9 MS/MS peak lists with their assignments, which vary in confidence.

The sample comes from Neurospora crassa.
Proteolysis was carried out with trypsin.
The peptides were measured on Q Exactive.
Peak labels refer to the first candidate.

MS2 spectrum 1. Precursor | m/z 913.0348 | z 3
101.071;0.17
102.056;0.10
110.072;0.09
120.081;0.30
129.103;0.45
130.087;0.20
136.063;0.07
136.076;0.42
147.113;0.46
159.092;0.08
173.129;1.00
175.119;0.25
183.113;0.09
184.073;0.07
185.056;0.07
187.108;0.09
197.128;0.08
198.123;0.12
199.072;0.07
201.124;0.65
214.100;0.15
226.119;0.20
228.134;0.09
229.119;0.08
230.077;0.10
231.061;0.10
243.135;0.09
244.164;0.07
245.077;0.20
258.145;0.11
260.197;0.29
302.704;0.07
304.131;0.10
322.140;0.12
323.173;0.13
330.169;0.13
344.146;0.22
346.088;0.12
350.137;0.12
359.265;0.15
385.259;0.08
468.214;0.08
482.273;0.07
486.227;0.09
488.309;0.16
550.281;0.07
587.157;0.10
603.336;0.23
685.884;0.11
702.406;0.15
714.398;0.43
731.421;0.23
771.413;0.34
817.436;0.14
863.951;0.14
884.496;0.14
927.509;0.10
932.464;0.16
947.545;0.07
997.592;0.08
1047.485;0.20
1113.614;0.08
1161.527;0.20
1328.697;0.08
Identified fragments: y1 (147.113) | y2 (260.197) | y3 (359.265) | y4 (488.309) | y5 (603.336) | y6 (702.406) | y7 (817.436) | y8 (932.464) | y9 (1047.485) | y10 (1161.527) | b2 (201.124) | b3 (330.169) | y1-H2O (129.103) | y1-NH3 (130.087) | b2-H2O (183.113) | b5-H3PO4 (486.227) | a2 (173.129) | int LN (228.134) | int DL (229.119) | int ND (230.077) | int DD (231.061) | int LE (243.135) | int DE (245.077) | int DDL (344.146) | int DDD (346.088) | imm(Q) (101.071) | imm(E) (102.056) | imm(F) (120.081)
Proposed peptide: SLESS[Phospho]FQSDGDDDLNDDDVDEVIK [about even] / SLESSFQS[Phospho]DGDDDLNDDDVDEVIK [less likely] / SLES[Phospho]SFQSDGDDDLNDDDVDEVIK [less likely]
Same sequence; the site is what is uncertain.

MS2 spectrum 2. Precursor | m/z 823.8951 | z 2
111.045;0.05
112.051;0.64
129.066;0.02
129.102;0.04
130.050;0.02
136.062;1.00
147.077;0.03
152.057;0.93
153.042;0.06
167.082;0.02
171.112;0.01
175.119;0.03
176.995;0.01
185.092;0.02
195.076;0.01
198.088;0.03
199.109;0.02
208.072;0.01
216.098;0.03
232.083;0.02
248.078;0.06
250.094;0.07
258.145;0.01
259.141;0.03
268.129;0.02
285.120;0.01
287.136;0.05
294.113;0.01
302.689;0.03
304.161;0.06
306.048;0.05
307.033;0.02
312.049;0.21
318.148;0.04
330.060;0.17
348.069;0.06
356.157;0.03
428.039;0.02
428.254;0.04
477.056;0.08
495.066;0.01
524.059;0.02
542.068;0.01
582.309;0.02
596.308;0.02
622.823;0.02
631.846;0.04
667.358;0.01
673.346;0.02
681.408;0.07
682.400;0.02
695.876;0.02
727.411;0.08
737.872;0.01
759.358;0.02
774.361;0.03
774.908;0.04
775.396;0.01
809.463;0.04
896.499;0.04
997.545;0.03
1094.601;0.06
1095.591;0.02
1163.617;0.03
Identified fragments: y4 (428.254) | y6 (681.408) | y8 (809.463) | y9 (896.499) | y10 (997.545) | y11 (1094.601) | b3 (216.098) | b4 (287.136) | y1-H2O (129.102) | y12-H3PO4 (1163.617) | y12-H3PO4^2 (582.309) | y13-H3PO4^2 (631.846) | y15-H3PO4^2 (695.876) | b3-H2O (198.088) | a4 (259.141) | parent-H3PO4^2 (774.908)
Proposed peptide: ASGAVS[Phospho]PTSGAPRPPSK [highly likely]
Error: -4.2 ppm

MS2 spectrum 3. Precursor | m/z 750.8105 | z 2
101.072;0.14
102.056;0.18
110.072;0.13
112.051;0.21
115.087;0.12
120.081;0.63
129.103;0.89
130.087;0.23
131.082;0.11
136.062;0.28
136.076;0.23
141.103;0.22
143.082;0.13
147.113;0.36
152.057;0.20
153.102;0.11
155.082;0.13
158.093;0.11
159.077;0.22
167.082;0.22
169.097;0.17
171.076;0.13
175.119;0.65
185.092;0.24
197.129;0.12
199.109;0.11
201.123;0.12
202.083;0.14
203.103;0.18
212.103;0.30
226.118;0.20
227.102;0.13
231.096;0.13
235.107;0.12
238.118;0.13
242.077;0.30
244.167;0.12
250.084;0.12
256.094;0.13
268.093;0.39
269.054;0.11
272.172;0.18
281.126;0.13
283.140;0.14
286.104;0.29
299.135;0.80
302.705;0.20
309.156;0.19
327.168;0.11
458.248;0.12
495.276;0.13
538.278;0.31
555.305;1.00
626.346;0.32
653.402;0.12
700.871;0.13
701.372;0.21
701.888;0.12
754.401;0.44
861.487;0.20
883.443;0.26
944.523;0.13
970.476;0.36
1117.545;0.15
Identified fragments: y1 (175.119) | y3 (458.248) | y4 (555.305) | y5 (626.346) | y7 (754.401) | y8 (883.443) | y9 (970.476) | y10 (1117.545) | b2 (269.054) | y1-NH3 (158.093) | y4-NH3 (538.278) | b2-H3PO4 (171.076) | b3-H3PO4 (286.104) | imm(E) (102.056) | imm(F) (120.081)
Proposed peptide: S[Phospho]TDFSEGAAPPWR [about even] / ST[Phospho]DFSEGAAPPWR [about even]
Same sequence; the site is what is uncertain.

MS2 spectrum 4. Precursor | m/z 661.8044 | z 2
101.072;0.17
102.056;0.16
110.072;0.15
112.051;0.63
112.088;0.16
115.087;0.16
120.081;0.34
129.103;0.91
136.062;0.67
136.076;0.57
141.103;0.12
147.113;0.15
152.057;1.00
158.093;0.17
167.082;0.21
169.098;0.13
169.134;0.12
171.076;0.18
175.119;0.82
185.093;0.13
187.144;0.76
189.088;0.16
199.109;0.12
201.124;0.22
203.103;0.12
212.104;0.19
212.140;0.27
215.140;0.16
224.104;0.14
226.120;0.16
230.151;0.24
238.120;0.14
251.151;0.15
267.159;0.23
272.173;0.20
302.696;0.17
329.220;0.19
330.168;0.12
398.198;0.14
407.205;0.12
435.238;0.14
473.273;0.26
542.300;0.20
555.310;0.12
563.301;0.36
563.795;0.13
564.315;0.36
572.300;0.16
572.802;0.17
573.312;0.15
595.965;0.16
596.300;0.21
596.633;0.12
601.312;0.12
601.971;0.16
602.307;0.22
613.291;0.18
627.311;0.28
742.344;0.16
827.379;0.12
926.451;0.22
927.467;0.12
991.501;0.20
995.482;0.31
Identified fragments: y1 (175.119) | y5 (627.311) | y6 (742.344) | y8 (926.451) | b2 (230.151) | y1-NH3 (158.093) | y9-H3PO4 (995.482) | b2-H2O (212.140) | imm(R-NH3) (112.088) | imm(Y) (136.076)
Proposed peptide: KTS[Phospho]ALDSTYTR [almost certain]
Error: +2.1 ppm

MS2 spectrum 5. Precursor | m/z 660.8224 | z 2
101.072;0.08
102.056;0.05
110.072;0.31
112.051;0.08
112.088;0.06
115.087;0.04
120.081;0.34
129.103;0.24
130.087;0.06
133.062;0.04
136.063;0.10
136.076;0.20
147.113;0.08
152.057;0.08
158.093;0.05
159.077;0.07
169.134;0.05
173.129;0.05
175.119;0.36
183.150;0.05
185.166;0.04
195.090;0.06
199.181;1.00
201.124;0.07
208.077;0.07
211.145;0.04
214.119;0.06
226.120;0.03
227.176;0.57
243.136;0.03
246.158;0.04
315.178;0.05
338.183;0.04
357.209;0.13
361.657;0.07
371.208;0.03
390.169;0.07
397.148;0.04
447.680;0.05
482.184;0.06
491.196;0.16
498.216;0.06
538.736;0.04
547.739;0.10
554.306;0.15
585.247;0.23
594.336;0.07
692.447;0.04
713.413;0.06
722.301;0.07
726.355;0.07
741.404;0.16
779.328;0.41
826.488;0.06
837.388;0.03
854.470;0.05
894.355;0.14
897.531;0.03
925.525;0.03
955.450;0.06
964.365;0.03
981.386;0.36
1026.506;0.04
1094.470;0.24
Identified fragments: y1 (175.119) | y2 (338.183) | y3 (498.216) | y4 (585.247) | y5 (722.301) | y5^2 (361.657) | y6 (779.328) | y6^2 (390.169) | y7 (894.355) | y7^2 (447.680) | y8 (981.386) | y8^2 (491.196) | y9 (1094.470) | y9^2 (547.739) | b2 (227.176) | y1-NH3 (158.093) | y8-NH3 (964.365) | y9-H2O^2 (538.736) | a2 (199.181) | int LS-CO (173.129) | int GH (195.090) | int LS (201.124) | int SDGH (397.148) | imm(H) (110.072) | imm(R-NH3) (112.088) | imm(Y) (136.076)
Proposed peptide: LLLSDGHSC[Carbamidomethyl]YR [almost certain]
Error: +0.8 ppm

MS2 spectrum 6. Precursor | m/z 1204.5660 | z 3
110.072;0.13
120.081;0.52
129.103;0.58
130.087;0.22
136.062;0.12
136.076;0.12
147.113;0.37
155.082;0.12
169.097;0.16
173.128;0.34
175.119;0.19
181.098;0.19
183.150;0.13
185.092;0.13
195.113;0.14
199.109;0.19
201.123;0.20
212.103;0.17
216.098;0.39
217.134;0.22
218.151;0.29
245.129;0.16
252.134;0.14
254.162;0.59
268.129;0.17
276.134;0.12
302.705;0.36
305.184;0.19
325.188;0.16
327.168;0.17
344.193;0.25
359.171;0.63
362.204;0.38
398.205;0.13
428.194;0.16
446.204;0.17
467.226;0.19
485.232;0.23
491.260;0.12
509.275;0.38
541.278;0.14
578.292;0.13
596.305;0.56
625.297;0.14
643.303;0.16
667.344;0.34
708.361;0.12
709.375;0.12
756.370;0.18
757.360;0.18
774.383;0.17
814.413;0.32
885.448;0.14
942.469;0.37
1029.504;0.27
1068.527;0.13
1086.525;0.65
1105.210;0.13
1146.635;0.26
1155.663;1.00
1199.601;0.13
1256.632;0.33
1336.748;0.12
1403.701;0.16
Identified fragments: y1 (147.113) | y2 (218.151) | y3 (305.184) | y4 (362.204) | y5 (509.275) | y6 (596.305) | y7 (667.344) | y8 (814.413) | y9 (885.448) | y10 (942.469) | y11 (1029.504) | y12 (1086.525) | y13 (1199.601) | y14 (1256.632) | y15 (1403.701) | b2 (216.098) | b7 (774.383) | y1-H2O (129.103) | y1-NH3 (130.087) | y2-NH3 (201.123) | y4-H2O (344.193) | y5-H2O (491.260) | y6-H2O (578.292) | y12-H2O (1068.527) | b7-H2O (756.370) | b7-NH3 (757.360) | int PG (155.082) | int PT-H2O (181.098) | int SP (185.092) | int PT (199.109) | int NP (212.103) | int PF-CO (217.134) | int PF (245.129) | int AFG (276.134) | int PGGL (325.188) | int PTAG (327.168) | int NPF (359.171) | int PTAGA (398.205) | int PFNS (446.204) | imm(F) (120.081)
Proposed peptide: TNPFNSITT[Phospho]PGGLVSPTAGASSAFGLGSGAFASFGSAK [about even] / TNPFNSITTPGGLVS[Phospho]PTAGASSAFGLGSGAFASFGSAK [less likely] / TNPFNSIT[Phospho]TPGGLVSPTAGASSAFGLGSGAFASFGSAK [less likely]
Same sequence; the site is what is uncertain.

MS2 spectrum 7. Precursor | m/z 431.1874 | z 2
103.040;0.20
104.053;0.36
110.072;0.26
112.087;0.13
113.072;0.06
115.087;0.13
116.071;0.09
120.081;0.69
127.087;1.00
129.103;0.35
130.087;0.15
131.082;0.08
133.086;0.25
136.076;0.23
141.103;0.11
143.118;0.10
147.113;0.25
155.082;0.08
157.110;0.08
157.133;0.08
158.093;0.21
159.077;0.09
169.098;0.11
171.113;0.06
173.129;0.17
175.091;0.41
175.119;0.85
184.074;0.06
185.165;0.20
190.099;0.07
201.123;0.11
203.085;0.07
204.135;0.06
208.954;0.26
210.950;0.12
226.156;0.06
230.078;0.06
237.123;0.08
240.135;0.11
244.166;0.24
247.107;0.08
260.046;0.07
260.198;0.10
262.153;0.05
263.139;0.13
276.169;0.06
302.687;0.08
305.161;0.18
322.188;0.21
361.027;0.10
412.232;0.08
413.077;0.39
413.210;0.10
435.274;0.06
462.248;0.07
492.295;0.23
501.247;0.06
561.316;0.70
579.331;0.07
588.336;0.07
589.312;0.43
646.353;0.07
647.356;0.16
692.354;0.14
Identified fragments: y1 (175.119) | y2 (322.188) | y3 (435.274) | y4 (492.295) | b2 (203.085) | y1-H2O (157.110) | y1-NH3 (158.093) | y2-NH3 (305.161) | y5-H3PO4 (561.316) | y6-H3PO4 (692.354) | a2 (175.091) | imm(M) (104.053) | imm(R-NH3) (112.087) | imm(F) (120.081)
Proposed peptide: AMS[Phospho]GIFR [almost certain]
Error: -1.5 ppm

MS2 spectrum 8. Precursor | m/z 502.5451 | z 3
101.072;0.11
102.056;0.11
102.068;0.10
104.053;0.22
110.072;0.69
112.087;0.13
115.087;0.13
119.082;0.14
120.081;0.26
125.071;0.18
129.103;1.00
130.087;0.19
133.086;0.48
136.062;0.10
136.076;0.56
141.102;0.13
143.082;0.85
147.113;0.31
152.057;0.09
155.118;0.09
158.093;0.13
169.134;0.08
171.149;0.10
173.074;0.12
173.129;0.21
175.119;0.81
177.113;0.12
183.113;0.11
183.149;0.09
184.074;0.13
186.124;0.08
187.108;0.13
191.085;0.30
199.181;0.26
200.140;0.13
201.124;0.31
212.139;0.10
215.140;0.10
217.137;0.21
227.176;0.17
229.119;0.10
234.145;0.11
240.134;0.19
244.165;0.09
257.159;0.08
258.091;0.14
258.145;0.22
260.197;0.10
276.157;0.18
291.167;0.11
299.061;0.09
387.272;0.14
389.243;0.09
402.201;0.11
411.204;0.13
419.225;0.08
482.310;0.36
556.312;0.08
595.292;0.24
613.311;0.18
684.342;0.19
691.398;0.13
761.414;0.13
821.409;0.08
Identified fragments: y1 (147.113) | y2 (234.145) | y3 (291.167) | y4 (419.225) | y6 (613.311) | y7 (684.342) | y8 (821.409) | y8^2 (411.204) | y1-H2O (129.103) | y1-NH3 (130.087) | y4-NH3 (402.201) | y6-H2O (595.292) | b3-H2O (258.091) | a2 (191.085) | imm(Q) (101.072) | imm(E) (102.056) | imm(M) (104.053) | imm(H) (110.072)
Proposed peptide: SMGS[Phospho]LEHAGHQGSK [about even] / S[Phospho]MGSLEHAGHQGSK [about even]
Same sequence; the site is what is uncertain.

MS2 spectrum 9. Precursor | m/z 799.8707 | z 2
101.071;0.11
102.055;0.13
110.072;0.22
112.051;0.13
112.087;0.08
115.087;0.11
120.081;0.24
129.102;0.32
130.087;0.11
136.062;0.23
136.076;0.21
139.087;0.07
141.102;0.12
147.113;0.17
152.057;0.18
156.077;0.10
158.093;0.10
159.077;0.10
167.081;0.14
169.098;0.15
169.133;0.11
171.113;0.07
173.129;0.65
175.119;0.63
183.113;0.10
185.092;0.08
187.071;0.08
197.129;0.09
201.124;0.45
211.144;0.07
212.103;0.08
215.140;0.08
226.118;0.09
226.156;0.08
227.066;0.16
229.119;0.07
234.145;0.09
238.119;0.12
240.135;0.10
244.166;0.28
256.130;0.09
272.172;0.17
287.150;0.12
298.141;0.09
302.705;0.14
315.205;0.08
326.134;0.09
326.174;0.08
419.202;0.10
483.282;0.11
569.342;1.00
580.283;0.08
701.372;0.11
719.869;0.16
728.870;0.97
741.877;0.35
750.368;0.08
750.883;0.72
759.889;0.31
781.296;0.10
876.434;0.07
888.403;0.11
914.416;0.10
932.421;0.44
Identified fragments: y1 (175.119) | y5 (569.342) | b3 (419.202) | y1-NH3 (158.093) | b2-NH3 (287.150) | b10-H3PO4 (932.421) | parent-H3PO4^2 (750.883) | imm(R-NH3) (112.087) | imm(F) (120.081)
Proposed peptide: FRDGGGTATS[Phospho]PPSIR [about even]